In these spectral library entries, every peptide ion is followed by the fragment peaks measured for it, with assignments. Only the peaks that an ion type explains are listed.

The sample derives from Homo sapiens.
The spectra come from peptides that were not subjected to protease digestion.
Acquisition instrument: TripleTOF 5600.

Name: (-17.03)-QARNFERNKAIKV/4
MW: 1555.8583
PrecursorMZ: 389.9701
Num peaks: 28
112.086 13 Imm-R-NH3
120.081 67 Imm-F
155.081 18 a2
246.184 37 y2
311.186 15 a3
339.180 48 b3
359.262 36 y3
385.725 20 prec-NH3(4+)
400.217 18 b10(3+)
425.234 21 a4
430.304 24 y4
443.224 19 b7(2+)
453.223 100 b4
500.237 23 b8(2+)
528.288 12 internal ERNK
555.262 13 b9-H2O(2+)
564.304 15 b9(2+)
572.293 15 a5
600.281 24 b5
656.358 20 b11(2+)
729.330 16 b6
999.475 31 b8
1127.565 65 b9
1170.616 13 a10
1180.621 57 b10-H2O
1198.622 18 b10
1311.680 17 b11
1439.786 44 b12
How sure: very strong